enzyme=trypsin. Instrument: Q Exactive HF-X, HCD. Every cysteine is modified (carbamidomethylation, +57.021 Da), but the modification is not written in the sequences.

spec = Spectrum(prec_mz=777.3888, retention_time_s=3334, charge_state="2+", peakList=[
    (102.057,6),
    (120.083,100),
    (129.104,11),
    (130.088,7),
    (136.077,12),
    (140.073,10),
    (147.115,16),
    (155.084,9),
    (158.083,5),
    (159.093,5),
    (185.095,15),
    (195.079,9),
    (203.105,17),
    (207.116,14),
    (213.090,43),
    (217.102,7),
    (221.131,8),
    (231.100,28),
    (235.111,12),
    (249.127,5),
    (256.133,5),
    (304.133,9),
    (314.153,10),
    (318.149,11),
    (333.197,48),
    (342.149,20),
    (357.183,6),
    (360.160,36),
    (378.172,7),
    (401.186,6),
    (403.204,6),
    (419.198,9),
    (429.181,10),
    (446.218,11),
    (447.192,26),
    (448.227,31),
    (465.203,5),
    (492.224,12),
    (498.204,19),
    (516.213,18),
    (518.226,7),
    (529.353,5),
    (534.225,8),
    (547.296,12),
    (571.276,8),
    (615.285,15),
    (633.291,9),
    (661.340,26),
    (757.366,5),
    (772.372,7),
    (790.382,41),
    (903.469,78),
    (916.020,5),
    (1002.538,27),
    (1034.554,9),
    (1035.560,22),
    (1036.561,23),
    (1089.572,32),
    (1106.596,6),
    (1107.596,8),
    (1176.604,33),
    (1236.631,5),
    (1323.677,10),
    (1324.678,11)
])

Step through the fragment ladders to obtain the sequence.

The precursor ion (m/z 777.3888, charge 2+) has a neutral mass of 1552.763 Da.

y ladder (C-terminus first), start = water + proton (19.018):
y1 147.115: +128.097 = K
y2 333.197: +186.082 = W
y3 448.227: +115.030 = D
y4 547.296: +99.069 = V
y5 661.340: +114.044 = N
y6 790.382: +129.042 = E
y7 903.469: +113.087 = L/I
y8 1002.538: +99.069 = V
y9 1089.572: +87.034 = S
y10 1176.604: +87.032 = S
y11 1323.677: +147.073 = F
Interval from the last y ion to the full peptide (MH+): 230.09 = a mass that would fit E + T, or M + V

b ions, from the N-terminus, starting at a proton (1.007):
b2 231.100: +230.093 = a mass that would fit E + T, or M + V
b3 378.172: +147.072 = F
b4 465.203: +87.031 = S

What the steps support is [gap 230.093]FSSVLENVDWK; they leave the rest open. Read L as L or I.

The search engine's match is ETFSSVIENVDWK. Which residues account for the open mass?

230.093 = ET (calculated 230.090)
The whole peptide comes to 1552.741 Da, against 1552.763 measured.

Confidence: confident
Marked peaks: {"a1": 102.057, "F immonium": 120.083, "y1-H2O": 129.104, "y1-NH3": 130.088, "y1": 147.115, "W immonium": 159.093, "a2": 203.105, "int(FS-CO)": 207.116, "b2-H2O": 213.090, "int(FS-H2O)": 217.102, "int(TF-CO)": 221.131, "b2": 231.100, "int(FS)": 235.111, "int(TF)": 249.127, "y2": 333.197, "int(IEN)": 357.183, "b3-H2O": 360.160, "b3": 378.172, "int(VDW)": 401.186, "b4-H2O": 447.192, "y3": 448.227, "b4": 465.203, "b5-H2O": 534.225, "y4": 547.296, "b6-H2O": 633.291, "y5": 661.340, "y6-H2O": 772.372, "y6": 790.382, "y7": 903.469, "y8": 1002.538, "y9": 1089.572, "y10": 1176.604, "y11": 1323.677, "y11 isotope": 1324.678}